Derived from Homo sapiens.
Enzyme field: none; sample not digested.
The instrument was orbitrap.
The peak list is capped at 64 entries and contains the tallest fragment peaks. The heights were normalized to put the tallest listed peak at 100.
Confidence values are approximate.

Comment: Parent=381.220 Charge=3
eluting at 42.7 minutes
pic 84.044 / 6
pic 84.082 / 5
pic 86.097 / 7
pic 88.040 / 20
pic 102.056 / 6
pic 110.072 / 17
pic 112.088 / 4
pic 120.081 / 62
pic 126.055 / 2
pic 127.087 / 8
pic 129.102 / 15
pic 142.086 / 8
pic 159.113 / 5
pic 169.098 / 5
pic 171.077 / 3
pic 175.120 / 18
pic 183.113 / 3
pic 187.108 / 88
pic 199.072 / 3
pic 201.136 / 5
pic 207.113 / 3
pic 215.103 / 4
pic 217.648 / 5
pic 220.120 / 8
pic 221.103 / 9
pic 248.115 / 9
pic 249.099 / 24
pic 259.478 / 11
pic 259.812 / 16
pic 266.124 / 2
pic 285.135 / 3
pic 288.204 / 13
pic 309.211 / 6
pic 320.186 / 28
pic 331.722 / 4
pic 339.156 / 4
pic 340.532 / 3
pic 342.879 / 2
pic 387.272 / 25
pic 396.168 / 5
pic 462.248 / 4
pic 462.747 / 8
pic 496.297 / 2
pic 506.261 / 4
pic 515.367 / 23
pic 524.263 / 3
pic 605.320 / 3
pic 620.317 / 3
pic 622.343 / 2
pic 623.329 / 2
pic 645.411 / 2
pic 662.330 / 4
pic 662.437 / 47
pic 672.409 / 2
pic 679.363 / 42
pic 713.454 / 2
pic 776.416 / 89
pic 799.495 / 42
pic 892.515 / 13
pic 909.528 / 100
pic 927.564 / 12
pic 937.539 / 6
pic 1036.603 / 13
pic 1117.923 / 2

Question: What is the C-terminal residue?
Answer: R (arginine).

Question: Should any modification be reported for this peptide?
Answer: No.

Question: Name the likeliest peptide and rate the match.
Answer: DVQHFKVLR
Certainty: 99%

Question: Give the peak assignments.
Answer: 84.044 [Q-NH3 immonium] | 84.082 [K-NH3 immonium] | 86.097 [L/I immonium] | 88.040 [a1] | 110.072 [H immonium] | 112.088 [R-NH3 immonium] | 120.081 [F immonium] | 175.120 [y1] | 187.108 [a2] | 215.103 [b2] | 266.124 [internal-QH] | 285.135 [internal-HF] | 288.204 [y2] | 331.722 [y5++] | 342.879 [y8+++] | 387.272 [y3] | 515.367 [y4] | 645.411 [y5-NH3] | 662.437 [y5] | 799.495 [y6] | 927.564 [y7]